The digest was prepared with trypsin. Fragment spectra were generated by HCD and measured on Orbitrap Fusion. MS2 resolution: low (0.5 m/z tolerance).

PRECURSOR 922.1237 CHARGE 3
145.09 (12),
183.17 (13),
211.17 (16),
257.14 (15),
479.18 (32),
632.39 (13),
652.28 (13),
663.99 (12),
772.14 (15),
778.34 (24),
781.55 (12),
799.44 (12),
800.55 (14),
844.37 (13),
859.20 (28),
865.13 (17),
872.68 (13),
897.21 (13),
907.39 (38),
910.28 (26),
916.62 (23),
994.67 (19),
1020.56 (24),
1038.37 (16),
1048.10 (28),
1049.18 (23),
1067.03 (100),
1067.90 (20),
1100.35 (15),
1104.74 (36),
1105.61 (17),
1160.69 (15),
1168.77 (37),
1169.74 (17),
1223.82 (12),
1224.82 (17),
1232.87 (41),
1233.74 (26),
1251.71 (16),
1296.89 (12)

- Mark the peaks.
  479.18 is y4, 778.34 is y6, 907.39 is y7, 1020.56 is y8, 1048.10 is y18²⁺, 1104.74 is y19²⁺, 1168.77 is y20²⁺, 1232.87 is y21²⁺, 1296.89 is y22²⁺, 663.99 is b12²⁺, 872.68 is b16²⁺, 257.14 is y2-H2O, 652.28 is b6-H2O, 145.09 is a2, 799.44 is b7 or b15-H2O²⁺, 910.28 is b8-NH3 or y16-H2O²⁺

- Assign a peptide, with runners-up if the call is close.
  TAQQQLEQRGDASTTEIEWLGFQK, confident